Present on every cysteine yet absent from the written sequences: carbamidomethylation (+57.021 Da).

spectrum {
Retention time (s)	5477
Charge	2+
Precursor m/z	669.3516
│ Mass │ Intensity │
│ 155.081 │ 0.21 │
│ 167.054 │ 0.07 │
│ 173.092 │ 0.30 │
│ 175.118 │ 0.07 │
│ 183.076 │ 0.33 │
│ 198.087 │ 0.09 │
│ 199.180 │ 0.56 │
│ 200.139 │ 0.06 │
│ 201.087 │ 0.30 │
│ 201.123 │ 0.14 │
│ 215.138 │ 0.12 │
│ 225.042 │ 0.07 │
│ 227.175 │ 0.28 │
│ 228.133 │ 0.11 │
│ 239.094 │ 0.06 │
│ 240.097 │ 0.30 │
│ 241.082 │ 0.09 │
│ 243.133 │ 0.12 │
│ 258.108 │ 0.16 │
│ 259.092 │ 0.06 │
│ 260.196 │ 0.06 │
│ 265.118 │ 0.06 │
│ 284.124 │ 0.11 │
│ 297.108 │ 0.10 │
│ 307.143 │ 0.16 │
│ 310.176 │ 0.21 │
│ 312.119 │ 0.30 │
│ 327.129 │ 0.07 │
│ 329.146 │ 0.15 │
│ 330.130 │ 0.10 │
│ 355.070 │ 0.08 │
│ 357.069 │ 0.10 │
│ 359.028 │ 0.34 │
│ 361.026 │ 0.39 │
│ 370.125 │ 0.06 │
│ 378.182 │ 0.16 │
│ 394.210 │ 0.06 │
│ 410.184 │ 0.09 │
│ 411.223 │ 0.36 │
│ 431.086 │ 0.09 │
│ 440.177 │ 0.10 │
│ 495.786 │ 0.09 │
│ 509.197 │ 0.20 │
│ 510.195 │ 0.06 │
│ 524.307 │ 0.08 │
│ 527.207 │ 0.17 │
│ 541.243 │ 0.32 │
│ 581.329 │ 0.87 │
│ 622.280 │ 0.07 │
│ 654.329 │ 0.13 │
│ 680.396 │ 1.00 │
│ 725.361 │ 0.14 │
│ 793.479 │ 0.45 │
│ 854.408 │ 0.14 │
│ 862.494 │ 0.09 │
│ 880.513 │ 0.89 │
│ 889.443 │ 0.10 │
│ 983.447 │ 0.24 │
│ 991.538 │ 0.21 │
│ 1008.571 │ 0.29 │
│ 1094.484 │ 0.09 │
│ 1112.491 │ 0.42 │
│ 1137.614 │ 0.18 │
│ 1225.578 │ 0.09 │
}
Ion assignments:
* 310.18 = y2 +YK
* 411.22 = y3 +T
* 524.31 = y4 +L
* 581.33 = y5 +G
* 680.40 = y6 +V
* 793.48 = y7 +I
* 880.51 = y8 +S
* 1008.57 = y9 +Q
* 1137.61 = y10 +E
* 201.09 = b2 +EA
* 330.13 = b3 +E
* 862.49 = y8-H2O
* 991.54 = y9-NH3
* 495.79 = y9-H2O²⁺
* 183.08 = b2-H2O
* 312.12 = b3-H2O
* 440.18 = b4-H2O
* 527.21 = b5-H2O
* 173.09 = a2
* 201.12 = int(SI)
* 215.14 = int(LT)
* 240.10 = int(EQ-H2O)
* 258.11 = int(EQ)
* 265.12 = int(TY)
* 329.15 = int(AEQ)
Plausible peptides:
- EAEQSIVGLTYK (prob. 0.99)
Modified residues: none
Chemical formula: C59H96N14O21
Calculated monoisotopic mass: 1336.6874 Da
Intensity explained: 56%
Species: Aquifex aeolicus
Precursor neutral mass: 1336.689 Da

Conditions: Material from Aquifex aeolicus was analysed. Proteolysis: trypsin. Note that the data were acquired on Q Exactive with HCD fragmentation.